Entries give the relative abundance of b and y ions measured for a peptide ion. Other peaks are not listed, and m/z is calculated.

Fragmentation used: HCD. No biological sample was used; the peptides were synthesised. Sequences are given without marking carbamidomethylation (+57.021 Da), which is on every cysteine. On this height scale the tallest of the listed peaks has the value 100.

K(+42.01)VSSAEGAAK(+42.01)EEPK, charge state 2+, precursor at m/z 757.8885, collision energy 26
244.166[14] y2
270.181[52] b2
357.213[21] b3
373.208[4] y3
444.245[4] b4
502.251[7] y4
515.282[6] b5
623.302[2] y12 2+
644.325[7] b6
672.356[9] y5
701.346[2] b7
743.393[12] y6
772.384[3] b8
814.430[7] y7
843.421[2] b9
871.452[31] y8
1000.495[28] y9
1013.526[2] b10
1071.532[17] y10
1142.569[2] b11
1158.564[21] y11
1245.596[100] y12
1271.611[4] b12
1344.664[5] y13

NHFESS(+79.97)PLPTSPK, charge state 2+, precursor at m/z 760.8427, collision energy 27
147.113[6] y1
244.166[41] y2
252.109[100] b2
331.198[26] y3
399.178[33] b3
432.245[3] y4
528.220[24] b4
529.298[81] y5
615.252[6] b5
739.435[57] y7
906.433[6] y8
992.387[26] b8
993.465[16] y9
1122.508[11] y10
1269.576[57] y11
1277.520[4] b11

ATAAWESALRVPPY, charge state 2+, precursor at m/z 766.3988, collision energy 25
173.092[1] b2
244.129[3] b3
279.134[8] y2
315.166[9] b4
376.187[100] y3
475.255[11] y4
501.246[5] b5
529.275[5] b10 2+
578.809[3] b11 2+
609.319[2] y10 2+
627.336[6] b12 2+
630.288[4] b6
631.356[10] y5
675.862[2] b13 2+
717.320[2] b7
744.440[7] y6
788.357[1] b8
815.477[5] y7
901.441[1] b9
902.509[14] y8
1031.552[14] y9
1057.542[13] b10
1156.611[56] b11
1217.631[10] y10
1288.668[2] y11

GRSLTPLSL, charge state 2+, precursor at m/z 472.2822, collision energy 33
132.102[60] y1
214.130[2] b2
219.134[87] y2
258.150[4] b5 2+
301.162[1] b3
306.677[45] b6 2+
332.218[1] y3
363.219[5] b7 2+
406.735[5] b8 2+
414.246[7] b4
429.271[10] y4
515.294[100] b5
612.346[5] b6
725.430[94] b7
812.462[26] b8

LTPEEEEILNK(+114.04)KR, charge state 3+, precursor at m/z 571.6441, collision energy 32
175.119[10] y1
215.139[25] b2
303.214[7] y2
330.201[4] y4 2+
386.743[7] y5 2+
443.285[7] y6 2+
507.806[5] y7 2+
545.352[10] y3
572.328[17] y8 2+
636.849[38] y9 2+
659.395[32] y4
699.320[2] b6
701.370[45] y10 2+
749.897[100] y11 2+
772.479[30] y5
800.420[5] y12 2+
885.563[14] y6
1014.605[12] y7
1143.648[8] y8
1272.691[8] y9
1401.733[4] y10

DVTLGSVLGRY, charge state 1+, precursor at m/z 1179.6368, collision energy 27
316.150[3] b3
338.182[1] y2
395.204[2] y3
429.234[2] b4
486.256[3] b5
508.288[3] y4
573.288[5] b6
672.356[5] b7
694.388[1] y6
751.410[4] y7
785.440[4] b8
864.494[5] y8
965.541[4] y9
998.563[21] b10
1064.610[100] y10

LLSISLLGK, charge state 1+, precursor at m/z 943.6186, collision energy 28
147.113[5] y1
204.134[18] y2
227.175[19] b2
314.207[51] b3
317.218[75] y3
427.292[53] b4
430.302[56] y4
514.324[96] b5
517.334[100] y5
627.408[100] b6
630.419[33] y6
717.451[74] y7
740.492[33] b7
797.513[11] b8
830.535[11] y8

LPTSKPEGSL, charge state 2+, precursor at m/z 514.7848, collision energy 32
132.102[8] y1
211.144[10] b2
219.134[5] y2
312.192[2] b3
449.237[11] b9 2+
458.243[100] y9 2+
502.251[35] y5
527.319[2] b5
630.346[6] y6
717.378[22] y7
810.436[2] b8
818.425[37] y8
897.468[3] b9
915.478[15] y9

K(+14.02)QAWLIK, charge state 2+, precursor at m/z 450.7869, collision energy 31
147.113[58] y1
260.197[23] y2
264.650[7] b4 2+
271.176[7] b2
342.214[10] b3
373.281[2] y3
528.293[45] b4
630.397[5] y5
641.377[100] b5
754.461[27] b6
758.456[6] y6

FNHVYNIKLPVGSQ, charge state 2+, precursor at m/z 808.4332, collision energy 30
147.076[48] y1
234.108[13] y2
291.130[10] y3
399.178[82] b3
487.251[100] y5
498.246[38] b4
565.311[4] b9 2+
600.335[23] y6
613.838[6] b10 2+
661.309[17] b5
663.372[8] b11 2+
677.878[30] y12 2+
728.430[20] y7
734.899[6] y13 2+
735.399[7] b13 2+
775.352[14] b6
841.514[10] y8
888.436[27] b7
955.557[8] y9
1016.531[11] b8
1118.620[40] y10
1129.615[17] b9
1217.689[12] y11
1325.736[4] b11

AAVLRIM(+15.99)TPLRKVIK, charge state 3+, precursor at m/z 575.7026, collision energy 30
143.081[27] b2
147.113[80] y1
242.150[12] b3
260.197[32] y2
386.231[2] b7 2+
427.303[10] y7 2+
511.335[5] b5
607.886[2] y10 2+
619.874[2] b11 2+
683.921[12] b12 2+
685.937[5] y11 2+
742.479[29] y12 2+
789.997[100] b14 2+
792.013[44] y13 2+
827.532[15] y14 2+
853.598[7] y7

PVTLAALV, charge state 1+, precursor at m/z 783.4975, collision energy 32
197.128[33] b2
231.170[5] y2
298.176[71] b3
411.260[58] b4
482.297[62] b5
553.334[100] b6
666.419[19] b7

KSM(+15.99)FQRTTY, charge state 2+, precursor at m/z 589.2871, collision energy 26
182.081[9] y1
216.134[8] b2
283.129[10] y2
397.703[5] b6 2+
448.226[11] b7 2+
498.750[41] b8 2+
510.238[3] b4
525.240[6] y8 2+
540.278[13] y4
638.297[4] b5
668.336[11] y5
815.405[21] y6
962.440[24] y7
1049.472[100] y8

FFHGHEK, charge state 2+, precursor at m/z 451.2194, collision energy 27
147.113[29] y1
276.155[9] y2
295.144[27] b2
304.151[100] y5 2+
313.645[1] b5 2+
377.685[50] y6 2+
413.214[13] y3
432.203[22] b3
470.236[43] y4
489.224[4] b4
607.295[95] y5
626.283[10] b5
754.363[17] y6
755.326[16] b6